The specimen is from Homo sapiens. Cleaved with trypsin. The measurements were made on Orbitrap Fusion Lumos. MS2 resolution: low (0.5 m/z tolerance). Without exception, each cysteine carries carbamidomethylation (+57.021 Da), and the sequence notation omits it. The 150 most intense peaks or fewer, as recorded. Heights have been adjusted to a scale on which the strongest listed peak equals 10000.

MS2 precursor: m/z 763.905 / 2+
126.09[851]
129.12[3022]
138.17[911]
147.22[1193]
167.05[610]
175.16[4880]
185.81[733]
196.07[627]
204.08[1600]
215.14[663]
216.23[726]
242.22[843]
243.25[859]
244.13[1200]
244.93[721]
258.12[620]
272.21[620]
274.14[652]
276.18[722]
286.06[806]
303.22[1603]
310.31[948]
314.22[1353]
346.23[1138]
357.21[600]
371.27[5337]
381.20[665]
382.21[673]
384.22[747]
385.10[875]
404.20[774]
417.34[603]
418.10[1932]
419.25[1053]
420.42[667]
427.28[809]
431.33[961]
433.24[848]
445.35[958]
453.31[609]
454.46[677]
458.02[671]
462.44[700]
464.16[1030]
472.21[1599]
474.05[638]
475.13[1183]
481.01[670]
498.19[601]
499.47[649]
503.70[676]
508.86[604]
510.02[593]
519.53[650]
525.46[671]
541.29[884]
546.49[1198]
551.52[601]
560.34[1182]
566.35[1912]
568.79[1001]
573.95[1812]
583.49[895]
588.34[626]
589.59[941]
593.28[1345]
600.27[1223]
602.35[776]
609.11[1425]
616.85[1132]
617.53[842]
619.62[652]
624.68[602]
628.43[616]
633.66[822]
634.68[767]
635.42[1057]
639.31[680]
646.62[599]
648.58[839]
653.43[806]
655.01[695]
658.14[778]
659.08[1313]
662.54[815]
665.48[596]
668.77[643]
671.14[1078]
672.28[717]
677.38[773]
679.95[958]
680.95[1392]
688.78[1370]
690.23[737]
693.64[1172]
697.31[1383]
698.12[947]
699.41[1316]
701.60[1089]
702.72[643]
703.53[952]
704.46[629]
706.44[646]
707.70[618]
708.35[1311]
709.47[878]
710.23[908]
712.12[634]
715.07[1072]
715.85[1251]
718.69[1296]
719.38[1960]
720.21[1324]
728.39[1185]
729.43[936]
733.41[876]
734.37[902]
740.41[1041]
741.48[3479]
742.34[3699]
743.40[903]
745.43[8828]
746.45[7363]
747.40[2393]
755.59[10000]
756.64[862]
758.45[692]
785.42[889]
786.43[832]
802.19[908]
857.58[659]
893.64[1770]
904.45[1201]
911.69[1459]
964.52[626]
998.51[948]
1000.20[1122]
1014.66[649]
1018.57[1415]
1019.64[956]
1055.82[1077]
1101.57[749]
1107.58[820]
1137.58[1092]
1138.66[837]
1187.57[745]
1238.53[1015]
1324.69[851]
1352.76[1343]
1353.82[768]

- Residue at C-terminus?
  Residue: arginine (R).

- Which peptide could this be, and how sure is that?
  WGCAAAGKPRPTVR
Chance of being right: 0.99
Runners-up: -

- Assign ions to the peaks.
  y_1 175.16, y_4 472.21, b_13 1352.76, b_2 244.13, b_4 475.13, y_13²⁺ 671.14, b_8 802.19, b_8-NH3 785.42, y_7²⁺ 427.28, b_3 404.20, b_13+i 1353.82, a_2 216.23, y_2 274.14, y_9-NH3 964.52, y_5 628.43, y_3-H2O 357.21

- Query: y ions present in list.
  y1, y2, y4, y5, y7 and y13.